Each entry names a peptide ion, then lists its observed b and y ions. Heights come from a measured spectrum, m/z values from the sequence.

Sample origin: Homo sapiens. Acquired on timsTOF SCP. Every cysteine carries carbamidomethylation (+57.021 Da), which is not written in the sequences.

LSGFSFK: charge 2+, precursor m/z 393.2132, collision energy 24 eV
294.181 <153> (y2)
381.213 <354> (y3)
405.213 <303> (b4)
528.282 <365> (y4)
585.303 <999> (y5)
639.314 <474> (b6)
672.335 <492> (y6)

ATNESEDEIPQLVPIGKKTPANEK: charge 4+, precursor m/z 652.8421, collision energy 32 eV
276.155 <929> (y2)
330.172 <774> (y6^2)
458.267 <70> (y8^2)
486.777 <968> (y9^2)
543.319 <790> (y10^2)
558.288 <790> (y5)
591.846 <898> (y11^2)
632.252 <480> (b6)
641.380 <953> (y12^2)
659.336 <829> (y6)
697.922 <728> (y13^2)
747.279 <712> (b7)
761.951 <271> (y14^2)
810.478 <999> (y15^2)
876.322 <256> (b8)
989.406 <488> (b9)
1182.684 <426> (y11)

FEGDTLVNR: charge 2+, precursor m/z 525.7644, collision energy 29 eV
277.118 <434> (b2)
289.162 <296> (y2)
334.140 <467> (b3)
388.230 <697> (y3)
449.167 <445> (b4)
501.314 <955> (y4)
602.362 <362> (y5)
717.389 <555> (y6)
774.410 <999> (y7)
903.453 <774> (y8)

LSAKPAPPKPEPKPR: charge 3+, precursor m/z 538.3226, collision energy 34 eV
313.685 <565> (y5^2)
333.203 <999> (b7^2)
362.211 <689> (y6^2)
400.255 <316> (b4)
400.267 <794> (y3)
426.259 <695> (y7^2)
474.785 <546> (y8^2)
497.308 <410> (b5)
497.319 <744> (y4)
523.311 <962> (y9^2)
568.345 <956> (b6)
607.351 <695> (b12^2)
607.356 <254> (y11^2)
626.362 <360> (y5)
671.398 <472> (b13^2)
671.404 <633> (y12^2)
706.922 <478> (y13^2)
723.415 <559> (y6)
750.438 <310> (y14^2)
851.510 <304> (y7)
890.546 <354> (b9)
948.562 <552> (y8)
1045.615 <192> (y9)

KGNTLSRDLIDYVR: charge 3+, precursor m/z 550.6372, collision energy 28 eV
379.219 <776> (b7^2)
437.251 <395> (y3)
514.298 <316> (b5)
552.278 <597> (y4)
568.807 <697> (y9^2)
607.330 <999> (b11^2)
625.349 <568> (y10^2)
665.362 <367> (y5)
688.862 <848> (b12^2)
732.894 <439> (y12^2)
738.396 <589> (b13^2)
761.405 <532> (y13^2)
872.458 <503> (b8)
893.473 <560> (y7)